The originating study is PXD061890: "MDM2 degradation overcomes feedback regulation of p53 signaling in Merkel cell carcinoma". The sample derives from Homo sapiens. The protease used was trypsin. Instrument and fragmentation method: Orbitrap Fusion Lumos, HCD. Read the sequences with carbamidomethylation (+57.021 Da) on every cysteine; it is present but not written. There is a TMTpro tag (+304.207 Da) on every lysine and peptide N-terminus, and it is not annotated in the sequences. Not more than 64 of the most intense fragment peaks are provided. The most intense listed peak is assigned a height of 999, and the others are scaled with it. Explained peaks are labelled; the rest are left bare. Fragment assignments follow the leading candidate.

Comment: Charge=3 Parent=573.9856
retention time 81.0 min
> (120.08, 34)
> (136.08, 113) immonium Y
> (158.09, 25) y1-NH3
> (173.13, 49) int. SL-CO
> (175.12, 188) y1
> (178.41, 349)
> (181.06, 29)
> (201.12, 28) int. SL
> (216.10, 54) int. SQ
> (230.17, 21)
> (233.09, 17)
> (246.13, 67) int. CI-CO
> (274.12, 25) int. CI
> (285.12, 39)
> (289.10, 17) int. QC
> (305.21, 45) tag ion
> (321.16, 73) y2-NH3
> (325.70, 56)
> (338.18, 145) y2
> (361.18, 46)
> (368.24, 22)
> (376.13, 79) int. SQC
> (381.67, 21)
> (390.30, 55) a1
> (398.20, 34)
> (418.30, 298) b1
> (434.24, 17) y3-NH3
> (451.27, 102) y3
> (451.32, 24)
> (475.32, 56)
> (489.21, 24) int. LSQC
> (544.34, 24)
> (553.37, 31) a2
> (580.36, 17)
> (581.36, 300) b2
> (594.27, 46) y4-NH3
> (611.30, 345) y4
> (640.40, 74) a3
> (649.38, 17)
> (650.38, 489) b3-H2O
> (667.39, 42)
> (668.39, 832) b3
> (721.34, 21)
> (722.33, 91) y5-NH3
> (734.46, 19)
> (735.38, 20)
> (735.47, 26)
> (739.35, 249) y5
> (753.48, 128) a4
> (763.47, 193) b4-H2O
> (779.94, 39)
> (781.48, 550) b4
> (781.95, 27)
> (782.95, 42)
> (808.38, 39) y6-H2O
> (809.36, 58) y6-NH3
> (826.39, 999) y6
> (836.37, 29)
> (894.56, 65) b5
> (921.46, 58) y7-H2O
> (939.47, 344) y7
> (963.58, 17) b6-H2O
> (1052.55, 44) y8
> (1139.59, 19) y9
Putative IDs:
1. LYSLLSQCIYR (high, 99%)
Molecular formula: C72[13C]7H127N17[15N]2O21S
Share of listed intensity explained: 86%
Protein match: ATPase family AAA domain-containing protein 2B (ATAD2B, Q9ULI0)
Neutral mass: 1718.935 Da